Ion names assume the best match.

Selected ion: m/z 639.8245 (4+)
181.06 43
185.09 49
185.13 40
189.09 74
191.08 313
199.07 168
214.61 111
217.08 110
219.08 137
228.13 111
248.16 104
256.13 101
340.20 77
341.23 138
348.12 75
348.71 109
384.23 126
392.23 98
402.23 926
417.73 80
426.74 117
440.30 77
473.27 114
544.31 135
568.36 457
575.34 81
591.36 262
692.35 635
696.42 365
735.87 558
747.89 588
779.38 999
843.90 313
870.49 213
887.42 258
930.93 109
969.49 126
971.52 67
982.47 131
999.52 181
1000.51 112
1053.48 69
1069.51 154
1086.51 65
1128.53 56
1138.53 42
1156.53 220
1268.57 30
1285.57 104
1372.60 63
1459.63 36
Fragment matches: y(2) +TK (248.16), y(4) +PG (402.23), y(5) +A (473.27), y(6) +A (544.31), y(14)^2 (692.35), y(15)^2 +S (735.87), y(16)^2 +S (779.38), y(17)^2 +E (843.90), y(18)^2 +S (887.42), y(19)^2 +S (930.93), b(2) +AL (185.13), b(3) +R (341.23), b(4) +V (440.30), b(5) +Q (568.36), b(6) +Q (696.42), b(6)^2 (348.71), b(7)^2 +S (392.23), b(8) +S (870.49), b(9) +E (999.52), y(4)-18 (384.23), y(5)-18^2 (228.13), b(6)-17^2 (340.20), b(8)-18^2 (426.74), b(21)-17^2 (1069.51), SE-28 internal (189.09), SE-18 internal (199.07), SE internal (217.08), PGT internal (256.13)
Proposed sequence: ALRVQQSSESSGNSRPQAEAAPGTK
Assignment confidence: 99%
PTMs: none | Theoretical neutral mass: 2555.2688 Da | Intensity explained: 71% | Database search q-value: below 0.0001 | Neutral mass: 2555.269 Da

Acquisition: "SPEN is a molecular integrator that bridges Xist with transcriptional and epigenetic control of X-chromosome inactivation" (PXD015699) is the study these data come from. The sample derives from Mus musculus. Nuclear extracts from 50 million cells, sonication and Benzonase digestion, overnight GFP-trap magnetic agarose immunoprecipitation, five washes. Recorded for this sample: material: nuclear extract; extract: GFP-trap immunoprecipitate. Digestion protease: trypsin. Spectra were acquired by HCD fragmentation; the instrument was Q Exactive HF-X.